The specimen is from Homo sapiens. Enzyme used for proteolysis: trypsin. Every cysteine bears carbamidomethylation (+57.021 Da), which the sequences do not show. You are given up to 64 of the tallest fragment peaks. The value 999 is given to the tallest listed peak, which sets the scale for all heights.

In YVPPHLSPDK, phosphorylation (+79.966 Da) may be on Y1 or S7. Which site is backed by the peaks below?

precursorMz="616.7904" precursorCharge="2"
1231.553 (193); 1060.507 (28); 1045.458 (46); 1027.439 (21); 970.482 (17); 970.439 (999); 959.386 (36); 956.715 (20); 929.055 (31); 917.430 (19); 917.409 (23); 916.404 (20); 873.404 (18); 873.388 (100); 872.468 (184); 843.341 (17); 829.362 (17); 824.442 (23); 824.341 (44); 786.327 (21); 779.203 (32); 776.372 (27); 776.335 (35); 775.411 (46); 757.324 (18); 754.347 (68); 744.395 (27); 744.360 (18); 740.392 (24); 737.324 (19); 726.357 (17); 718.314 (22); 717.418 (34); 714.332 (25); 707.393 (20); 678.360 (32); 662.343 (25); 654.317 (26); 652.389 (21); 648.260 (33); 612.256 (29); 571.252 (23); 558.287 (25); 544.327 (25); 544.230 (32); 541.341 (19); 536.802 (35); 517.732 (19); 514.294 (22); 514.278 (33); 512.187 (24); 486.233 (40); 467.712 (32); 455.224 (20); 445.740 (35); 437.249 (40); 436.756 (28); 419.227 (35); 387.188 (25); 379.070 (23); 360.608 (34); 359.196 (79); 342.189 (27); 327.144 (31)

y6 at 776.335, y7 at 873.388 and y8 at 970.439: consistent with S7, not with Y1. Result: site S7, YVPPHLS(+79.97)PDK.

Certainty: 99%
Peak labels:
ion	m/z
y3	359.196
y6	776.335
y7	873.388
y8	970.439
b6	707.393
y6-H3PO4	678.360
y7-H3PO4	775.411
y8-H3PO4	872.468
internal PPHLS(+79.97)	612.256